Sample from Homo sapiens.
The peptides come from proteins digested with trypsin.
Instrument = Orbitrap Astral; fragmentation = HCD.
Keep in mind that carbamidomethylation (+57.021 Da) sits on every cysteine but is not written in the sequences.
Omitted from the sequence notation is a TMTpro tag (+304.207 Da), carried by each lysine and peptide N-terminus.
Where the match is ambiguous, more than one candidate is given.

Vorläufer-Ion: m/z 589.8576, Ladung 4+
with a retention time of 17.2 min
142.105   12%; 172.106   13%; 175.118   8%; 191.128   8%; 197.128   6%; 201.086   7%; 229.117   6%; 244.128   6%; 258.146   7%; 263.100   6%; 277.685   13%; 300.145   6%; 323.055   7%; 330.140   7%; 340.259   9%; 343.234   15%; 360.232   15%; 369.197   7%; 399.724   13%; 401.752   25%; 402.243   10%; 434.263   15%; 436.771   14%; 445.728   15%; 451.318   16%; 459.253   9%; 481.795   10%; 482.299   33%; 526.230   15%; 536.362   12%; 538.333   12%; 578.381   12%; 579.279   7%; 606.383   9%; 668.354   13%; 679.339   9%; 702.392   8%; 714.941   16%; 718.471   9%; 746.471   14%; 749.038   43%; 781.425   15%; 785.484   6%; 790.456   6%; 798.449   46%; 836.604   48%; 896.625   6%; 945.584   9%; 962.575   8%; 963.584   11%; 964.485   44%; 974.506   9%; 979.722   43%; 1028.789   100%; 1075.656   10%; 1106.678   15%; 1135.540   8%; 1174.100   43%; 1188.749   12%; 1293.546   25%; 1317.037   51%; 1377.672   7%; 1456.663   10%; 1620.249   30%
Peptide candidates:
* TTVLTAALLLSGIPAEVINR (fairly confident)
Chemical formula: C100[13C]7H187N25[15N]2O31
Explained intensity: 14%
Source protein: Guided entry of tail-anchored proteins factor CAMLG (CAMLG, P49069)
Taxon: Homo sapiens
Peak identities:
- y7, 798.449
- y7-NH3, 781.425
- y7^2+, 399.724
- a3, 578.381
- b9, 1188.749
- y3, 402.243
- b8, 1075.656
- b3, 606.383
- b7, 962.575
- y1, 175.118